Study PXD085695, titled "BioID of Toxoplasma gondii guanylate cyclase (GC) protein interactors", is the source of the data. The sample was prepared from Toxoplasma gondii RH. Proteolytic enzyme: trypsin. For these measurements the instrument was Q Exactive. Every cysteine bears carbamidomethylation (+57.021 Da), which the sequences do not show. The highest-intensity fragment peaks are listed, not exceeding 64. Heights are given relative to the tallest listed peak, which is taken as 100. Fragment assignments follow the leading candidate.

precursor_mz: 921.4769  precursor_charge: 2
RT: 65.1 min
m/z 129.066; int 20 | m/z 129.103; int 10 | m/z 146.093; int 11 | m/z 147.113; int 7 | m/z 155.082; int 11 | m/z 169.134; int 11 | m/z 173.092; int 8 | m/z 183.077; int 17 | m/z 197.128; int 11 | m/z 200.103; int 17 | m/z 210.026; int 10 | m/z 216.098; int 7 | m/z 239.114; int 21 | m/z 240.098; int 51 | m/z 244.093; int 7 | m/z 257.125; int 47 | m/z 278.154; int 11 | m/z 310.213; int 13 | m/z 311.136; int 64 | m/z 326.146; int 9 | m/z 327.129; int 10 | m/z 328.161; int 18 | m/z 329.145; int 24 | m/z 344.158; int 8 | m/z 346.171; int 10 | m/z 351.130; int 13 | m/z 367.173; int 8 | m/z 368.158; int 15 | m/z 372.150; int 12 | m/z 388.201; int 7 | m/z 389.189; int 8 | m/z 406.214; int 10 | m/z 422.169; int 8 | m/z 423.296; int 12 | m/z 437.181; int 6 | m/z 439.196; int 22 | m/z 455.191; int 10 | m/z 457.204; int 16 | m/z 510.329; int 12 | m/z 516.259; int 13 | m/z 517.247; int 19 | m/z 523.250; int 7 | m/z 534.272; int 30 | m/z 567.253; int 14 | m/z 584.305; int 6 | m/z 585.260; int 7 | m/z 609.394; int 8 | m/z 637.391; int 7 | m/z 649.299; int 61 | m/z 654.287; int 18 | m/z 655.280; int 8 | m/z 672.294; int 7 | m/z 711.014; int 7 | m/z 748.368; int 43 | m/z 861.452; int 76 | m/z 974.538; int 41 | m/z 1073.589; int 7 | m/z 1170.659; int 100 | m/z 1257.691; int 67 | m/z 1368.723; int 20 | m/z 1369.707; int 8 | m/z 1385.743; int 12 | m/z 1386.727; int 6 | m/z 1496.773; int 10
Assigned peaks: {"y_1 +K": 147.113, "y_2 +M": 278.154, "y_3 +Q": 406.214, "y_4 +Q": 534.272, "y_5 +D": 649.299, "y_6 +V": 748.368, "y_7 +L": 861.452, "y_8 +I": 974.538, "y_10 +PV": 1170.659, "y_11 +S": 1257.691, "y_12 +Q": 1385.743, "b_3 +EAQ": 329.145, "b_4 +Q": 457.204, "b_5 +Q": 585.260, "b_6 +S": 672.294, "y_1-H2O": 129.103, "y_3-H2O": 388.201, "y_3-NH3": 389.189, "y_4-H2O": 516.259, "y_4-NH3": 517.247, "y_12-NH3": 1368.723, "y_13-NH3": 1496.773, "b_2-H2O": 183.077, "b_3-H2O": 311.136, "b_4-H2O": 439.196, "b_5-H2O": 567.253, "b_6-H2O": 654.287, "a_2": 173.092, "int. PV-CO": 169.134, "int. PV": 197.128, "int. AQ": 200.103, "int. QS": 216.098, "int. DQ": 244.093, "int. QQ": 257.125, "int. PVI": 310.213, "int. QQS-H2O": 326.146, "int. AQQ": 328.161, "int. QQS": 344.158, "int. DQQ": 372.150, "int. PVIL": 423.296, "int. PVILVD": 637.391}
Best candidate: EAQQQSPVILVDQQMK, very strong
PTMs: none
Elemental formula: C78H132N22O27S
Calculated monoisotopic mass: 1840.9353 Da
From protein: NADH:ubiquinone reductase (non-electrogenic) (BN1205_039320, A0A0F7UUH3)
Order not fixed by the main ion series: E1-Q3, P7-V8